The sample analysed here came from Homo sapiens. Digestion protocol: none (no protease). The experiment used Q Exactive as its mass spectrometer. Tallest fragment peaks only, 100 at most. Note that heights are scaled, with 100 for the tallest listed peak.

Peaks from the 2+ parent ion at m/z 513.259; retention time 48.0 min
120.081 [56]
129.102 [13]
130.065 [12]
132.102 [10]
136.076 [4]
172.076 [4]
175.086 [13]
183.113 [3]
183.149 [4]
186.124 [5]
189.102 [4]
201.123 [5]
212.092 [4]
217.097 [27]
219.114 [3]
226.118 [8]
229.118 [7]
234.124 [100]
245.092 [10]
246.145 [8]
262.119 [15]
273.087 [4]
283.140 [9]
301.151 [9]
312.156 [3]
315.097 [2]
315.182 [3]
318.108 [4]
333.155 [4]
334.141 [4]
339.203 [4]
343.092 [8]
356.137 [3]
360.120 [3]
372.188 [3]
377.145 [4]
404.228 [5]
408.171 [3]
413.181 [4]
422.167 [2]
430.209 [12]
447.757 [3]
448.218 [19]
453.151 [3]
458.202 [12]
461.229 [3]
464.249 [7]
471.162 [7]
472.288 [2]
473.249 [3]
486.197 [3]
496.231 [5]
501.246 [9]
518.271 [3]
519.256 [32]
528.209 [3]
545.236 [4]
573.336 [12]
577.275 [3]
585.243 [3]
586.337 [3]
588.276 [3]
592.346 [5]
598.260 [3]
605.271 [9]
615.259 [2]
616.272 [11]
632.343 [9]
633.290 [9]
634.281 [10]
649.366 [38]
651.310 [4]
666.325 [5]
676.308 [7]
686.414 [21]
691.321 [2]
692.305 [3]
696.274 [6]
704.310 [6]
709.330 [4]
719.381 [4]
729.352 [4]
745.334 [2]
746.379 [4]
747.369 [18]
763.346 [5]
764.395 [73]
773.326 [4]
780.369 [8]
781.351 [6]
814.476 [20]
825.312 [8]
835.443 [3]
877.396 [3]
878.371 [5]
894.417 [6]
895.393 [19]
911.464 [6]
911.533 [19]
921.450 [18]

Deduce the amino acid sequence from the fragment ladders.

The precursor's neutral mass is 1024.503 Da, given m/z 513.259 and charge 2+.

y ladder as read from the C-terminus, with water plus a proton (19.018) as the base:
y1 132.102: +113.084 = L/I
y2 246.145: +114.043 = N
y4 464.249: +218.104 = possibly A + F
y5 592.346: +128.097 = K
y6 649.366: +57.020 = G
y7 764.395: +115.029 = D
y8 911.464: +147.069 = F
The whole peptide (MH+) lies 114.05 above the last y ion, matching N

b series | from N-terminus | start H+ (1.007):
b2 262.119: +261.112 = possibly F + N
b3 377.145: +115.026 = D
b 709.330: +332.185 = a stretch that the mass alone does not identify
b 780.369: +71.039 = A
b 894.417: +114.048 = N
Subtracting water and the last b ion from MH+: 113.08 = L/I

Given the precursor mass, the b ion at 709.330 and the y ion at 464.249 break bonds that are 147.06 apart: F

Matched peptide: NFDGKFANL. Calculated mass: 1024.498 Da. These steps cannot tell L from I.

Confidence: 99%
What each peak is:
120.081  imm. F
132.102  y1
186.124  int. GK
219.114  int. FA
229.118  y2-NH3
234.124  a2
245.092  b2-NH3
246.145  y2
262.119  b2
301.151  int. DGK
333.155  int. FAN
360.120  b3-NH3
377.145  b3
404.228  int. GKFA
448.218  int. FDGK
464.249  y4
545.236  b5-NH3
592.346  y5
632.343  y6-NH3
649.366  y6
691.321  b6-H2O
692.305  b6-NH3
709.330  b6
746.379  y7-H2O
747.369  y7-NH3
763.346  b7-NH3
764.395  y7
780.369  b7
894.417  b8
911.464  y8